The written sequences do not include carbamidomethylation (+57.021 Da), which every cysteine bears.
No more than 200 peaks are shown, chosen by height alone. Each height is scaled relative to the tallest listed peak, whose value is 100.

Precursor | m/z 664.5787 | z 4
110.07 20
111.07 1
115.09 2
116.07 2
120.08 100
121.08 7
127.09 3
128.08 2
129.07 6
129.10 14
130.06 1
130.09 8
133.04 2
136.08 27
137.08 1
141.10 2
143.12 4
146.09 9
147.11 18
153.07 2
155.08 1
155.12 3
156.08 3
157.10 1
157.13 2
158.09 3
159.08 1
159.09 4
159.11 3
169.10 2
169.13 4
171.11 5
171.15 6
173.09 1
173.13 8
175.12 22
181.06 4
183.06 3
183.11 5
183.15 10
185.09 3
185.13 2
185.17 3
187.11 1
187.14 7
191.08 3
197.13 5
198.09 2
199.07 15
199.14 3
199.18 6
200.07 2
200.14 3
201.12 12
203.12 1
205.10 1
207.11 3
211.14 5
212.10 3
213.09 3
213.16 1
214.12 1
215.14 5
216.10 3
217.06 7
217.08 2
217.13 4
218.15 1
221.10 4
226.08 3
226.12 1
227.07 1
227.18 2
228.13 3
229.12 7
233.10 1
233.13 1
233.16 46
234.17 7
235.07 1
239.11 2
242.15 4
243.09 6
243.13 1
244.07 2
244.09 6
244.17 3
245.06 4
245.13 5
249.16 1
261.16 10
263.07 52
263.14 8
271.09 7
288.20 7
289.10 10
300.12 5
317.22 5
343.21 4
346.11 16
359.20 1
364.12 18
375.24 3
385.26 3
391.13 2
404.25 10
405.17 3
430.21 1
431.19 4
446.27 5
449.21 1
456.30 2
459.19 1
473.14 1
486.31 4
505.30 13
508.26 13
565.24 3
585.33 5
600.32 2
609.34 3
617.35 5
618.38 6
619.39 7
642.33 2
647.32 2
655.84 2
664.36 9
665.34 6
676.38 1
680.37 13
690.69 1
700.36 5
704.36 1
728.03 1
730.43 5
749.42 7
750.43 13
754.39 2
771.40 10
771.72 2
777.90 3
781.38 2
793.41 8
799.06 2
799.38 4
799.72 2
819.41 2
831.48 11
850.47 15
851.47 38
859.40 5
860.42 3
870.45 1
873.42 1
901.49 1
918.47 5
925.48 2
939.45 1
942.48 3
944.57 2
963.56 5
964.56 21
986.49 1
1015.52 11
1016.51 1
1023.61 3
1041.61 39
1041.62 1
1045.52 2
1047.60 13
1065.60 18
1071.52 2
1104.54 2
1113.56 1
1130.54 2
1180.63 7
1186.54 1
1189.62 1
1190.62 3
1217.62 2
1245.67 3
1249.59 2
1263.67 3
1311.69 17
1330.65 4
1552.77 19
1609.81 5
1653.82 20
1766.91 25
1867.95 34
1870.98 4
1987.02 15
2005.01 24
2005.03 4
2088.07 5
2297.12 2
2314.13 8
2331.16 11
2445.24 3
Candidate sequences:
1. FINEM[Oxidation]HTITPLRDEFDAYASIR (prob. 98%)
Modified residues: oxidation on M5
Monoisotopic mass: 2654.2799 Da
Explained intensity: 32%
Precursor neutral mass: 2654.286 Da
Peak labels: {"120.08": "immonium F", "233.16": "a2", "1867.95": "y16", "136.08": "immonium Y", "1766.91": "y15", "2005.01": "y17", "175.12": "y1", "1653.82": "y14", "110.07": "immonium H", "1552.77": "y13", "1987.02": "y17-H2O", "680.37": "y6", "261.16": "b2", "121.08": "immonium F isotope", "288.20": "y2", "234.17": "a2 isotope", "446.27": "y4", "609.34": "y5", "158.09": "y1-NH3", "375.24": "y3", "799.06": "y20+++", "925.48": "y16-H2O++", "391.13": "int NEM[Oxidation]", "137.08": "immonium Y isotope", "1186.54": "y10", "111.07": "immonium H isotope"}

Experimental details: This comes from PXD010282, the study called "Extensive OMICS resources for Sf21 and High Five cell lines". Species in the dataset: Spodoptera frugiperda and Trichoplusia ni. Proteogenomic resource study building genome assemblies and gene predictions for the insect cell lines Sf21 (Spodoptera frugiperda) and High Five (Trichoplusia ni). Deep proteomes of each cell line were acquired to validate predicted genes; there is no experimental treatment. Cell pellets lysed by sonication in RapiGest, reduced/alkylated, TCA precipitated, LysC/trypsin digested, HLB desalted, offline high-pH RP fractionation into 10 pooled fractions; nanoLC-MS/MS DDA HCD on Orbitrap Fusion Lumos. Experimental condition: strain: Sf21; material: cells; extract: tryptic peptides, high pH reversed-phase prefractionated; method: MaxQuant Andromeda peak list, HCD FTMS. Digestion enzyme: trypsin. Peaks come from MaxQuant's processed lists, in which most multiply charged fragments are given as 1+.